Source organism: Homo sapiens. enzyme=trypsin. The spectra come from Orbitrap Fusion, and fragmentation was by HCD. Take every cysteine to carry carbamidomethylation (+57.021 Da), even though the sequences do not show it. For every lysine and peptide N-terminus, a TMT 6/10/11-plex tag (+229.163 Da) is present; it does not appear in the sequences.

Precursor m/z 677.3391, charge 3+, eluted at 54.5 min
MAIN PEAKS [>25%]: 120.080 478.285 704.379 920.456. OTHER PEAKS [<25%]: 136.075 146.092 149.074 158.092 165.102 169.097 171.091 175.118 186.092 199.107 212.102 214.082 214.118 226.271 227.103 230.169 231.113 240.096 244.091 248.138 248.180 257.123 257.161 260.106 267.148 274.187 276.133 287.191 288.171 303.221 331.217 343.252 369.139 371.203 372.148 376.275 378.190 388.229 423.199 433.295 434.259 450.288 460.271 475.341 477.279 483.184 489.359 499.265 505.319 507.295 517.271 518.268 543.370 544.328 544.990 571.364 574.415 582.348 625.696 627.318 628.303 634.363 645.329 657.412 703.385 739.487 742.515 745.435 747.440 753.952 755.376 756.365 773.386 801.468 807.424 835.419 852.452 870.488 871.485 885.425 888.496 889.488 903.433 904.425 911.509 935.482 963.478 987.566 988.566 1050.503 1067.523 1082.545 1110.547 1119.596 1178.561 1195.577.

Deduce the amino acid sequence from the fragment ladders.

The precursor appears at m/z 677.3391 with charge 3+; its neutral mass is 2028.995 Da.

Reading from the C-terminal end, the y series starts at water plus a proton (19.018):
y1 175.118: +156.100 = R
y2 274.187: +99.069 = V
y3 388.229: +114.042 = N
y4 517.271: +129.042 = E
y5 645.329: +128.058 = Q
y6 773.386: +128.057 = Q
y7 920.456: +147.070 = F
y8 1067.523: +147.067 = F
y9 1195.577: +128.054 = Q
Mass difference, last y ion to MH+: 834.43 = an unread stretch

Take a proton (1.007) as the start and read the b series from the N-terminus:
b1 331.217: +330.210 = T with the terminal +229.16
b2 478.285: +147.068 = F
b4 704.379: +226.094 = a gap consistent with E + P
b5 835.419: +131.040 = M
b6 963.478: +128.059 = Q
b7 1110.547: +147.069 = F

That gives TF<gap 226.094>MQFFQQENVR; these steps do not settle the rest.

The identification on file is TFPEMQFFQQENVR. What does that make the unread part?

The gap of 226.094 is PE, calculated 226.095.
The peptide's calculated mass is 2028.993 Da.

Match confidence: confident, 99%
Fragment annotation: 120.08 Imm-F | 158.09 y1-NH3 | 175.12 y1 | 199.11 internal PE-CO | 214.12 internal NV | 227.10 internal PE | 230.17 intact tag | 244.09 internal EN | 248.14 internal QF-CO | 257.12 internal QQ | 257.16 y2-NH3 | 260.11 internal MQ | 274.19 y2 | 276.13 internal QF | 303.22 a1 | 331.22 b1 | 371.20 y3-NH3 | 372.15 internal QEN | 378.19 y6-H2O 2+ | 388.23 y3 | 423.20 internal QFF | 450.29 a2 | 460.27 b2-H2O | 478.29 b2 | 499.27 y4-H2O | 517.27 y4 | 627.32 y5-H2O | 628.30 y5-NH3 | 645.33 y5 | 704.38 b4 | 755.38 y6-H2O | 756.37 y6-NH3 | 773.39 y6 | 807.42 a5 | 835.42 b5 | 903.43 y7-NH3 | 920.46 y7 | 935.48 a6 | 963.48 b6 | 1050.50 y8-NH3 | 1067.52 y8 | 1082.55 a7 | 1110.55 b7 | 1178.56 y9-NH3 | 1195.58 y9